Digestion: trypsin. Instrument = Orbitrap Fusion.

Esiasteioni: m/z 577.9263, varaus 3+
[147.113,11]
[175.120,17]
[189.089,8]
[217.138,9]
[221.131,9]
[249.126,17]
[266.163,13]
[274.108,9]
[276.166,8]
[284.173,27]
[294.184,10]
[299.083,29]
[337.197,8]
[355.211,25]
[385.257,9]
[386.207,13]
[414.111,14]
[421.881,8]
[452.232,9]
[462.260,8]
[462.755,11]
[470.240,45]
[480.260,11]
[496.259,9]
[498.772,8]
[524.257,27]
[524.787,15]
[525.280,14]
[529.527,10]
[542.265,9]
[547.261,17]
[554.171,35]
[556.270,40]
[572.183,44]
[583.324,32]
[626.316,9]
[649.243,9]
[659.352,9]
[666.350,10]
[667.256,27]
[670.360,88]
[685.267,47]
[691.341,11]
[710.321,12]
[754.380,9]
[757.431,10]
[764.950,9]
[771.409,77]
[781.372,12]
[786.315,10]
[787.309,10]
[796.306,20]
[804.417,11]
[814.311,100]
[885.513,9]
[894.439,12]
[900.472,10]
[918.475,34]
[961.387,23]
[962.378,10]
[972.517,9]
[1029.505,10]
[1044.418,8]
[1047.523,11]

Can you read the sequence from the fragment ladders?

Precursor at m/z 577.9263 and 3+, hence neutral mass 1730.757 Da.

y-ion series, C-terminus onward, starting at 19.018 (water plus a proton):
y1 147.113: +128.095 = K
y2 284.173: +137.060 = H
y3 355.211: +71.038 = A
y4 470.240: +115.029 = D
y5 583.324: +113.084 = L/I
y6 670.360: +87.036 = S
y7 771.409: +101.049 = T
y8 918.475: +147.066 = F
y9 1047.523: +129.048 = E
End of the y ladder to MH+: 684.24 = an unread stretch

The b series goes from the N-terminus, and its starting value is a proton (1.007):
b2 299.083: +298.076 = tentatively C(+58.01) + H, order unknown
b3 414.111: +115.028 = D
b5 572.183: +158.072 = tentatively A + S, or G + T, order unknown
b6 685.267: +113.084 = L/I
b7 814.311: +129.044 = E
b8 961.387: +147.076 = F

Combined: (298.076 Da)D(158.072 Da)LEFTSLDAHK. These steps give only the mass of each gap. Each L may be isoleucine.

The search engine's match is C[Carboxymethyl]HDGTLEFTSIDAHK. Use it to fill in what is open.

- C[Carboxymethyl]H: calculated 298.074, observed 298.076
- GT: calculated 158.069, observed 158.072
Total: 1730.757 Da calculated, 1730.757 Da from the precursor.

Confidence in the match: 0.99
Peaks accounted for: 147.113 -> y1, 284.173 -> y2, 355.211 -> y3, 470.240 -> y4, 583.324 -> y5, 670.360 -> y6, 771.409 -> y7, 386.207 -> y7^2, 918.475 -> y8, 1047.523 -> y9, 524.257 -> y9^2, 299.083 -> b2, 414.111 -> b3, 572.183 -> b5, 685.267 -> b6, 814.311 -> b7, 961.387 -> b8, 266.163 -> y2-H2O, 452.232 -> y4-H2O, 754.380 -> y7-NH3, 900.472 -> y8-H2O, 1029.505 -> y9-H2O, 554.171 -> b5-H2O, 667.256 -> b6-H2O, 796.306 -> b7-H2O, 1044.418 -> b9-H2O, 786.315 -> a7, 189.089 -> internal-TS, 221.131 -> internal-FT-CO, 249.126 -> internal-FT, 274.108 -> internal-DGT